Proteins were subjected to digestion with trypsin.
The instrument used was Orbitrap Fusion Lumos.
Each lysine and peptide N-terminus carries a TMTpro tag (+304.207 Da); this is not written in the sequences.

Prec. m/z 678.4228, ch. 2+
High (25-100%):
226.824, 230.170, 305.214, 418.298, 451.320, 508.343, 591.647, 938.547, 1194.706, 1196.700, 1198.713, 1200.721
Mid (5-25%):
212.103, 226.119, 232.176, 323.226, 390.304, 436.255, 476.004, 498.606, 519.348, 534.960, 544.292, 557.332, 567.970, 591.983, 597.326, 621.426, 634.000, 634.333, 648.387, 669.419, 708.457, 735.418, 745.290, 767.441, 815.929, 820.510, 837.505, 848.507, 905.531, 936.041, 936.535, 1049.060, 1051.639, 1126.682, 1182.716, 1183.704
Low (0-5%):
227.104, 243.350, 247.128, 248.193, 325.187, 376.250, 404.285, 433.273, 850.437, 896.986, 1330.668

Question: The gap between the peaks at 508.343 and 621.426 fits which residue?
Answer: Spacing 113.083 -> leucine or isoleucine (L/I), residue mass 113.084.

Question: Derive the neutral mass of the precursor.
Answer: A neutral mass of 1354.831 Da follows from (m/z − 1.00728) × 2.

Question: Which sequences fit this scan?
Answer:
  LTESLGK (prob. 0.99)

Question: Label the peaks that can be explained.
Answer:
ion	m/z
intact tag	305.214
a1	390.304
b1	418.298
y1	451.320
y2	508.343
b2	519.348
y3	621.426
b3	648.387
precursor-H2O²⁺	669.419
y4	708.457
b4	735.418
a5	820.510
y5	837.505
b5	848.507
b6	905.531
y6	938.547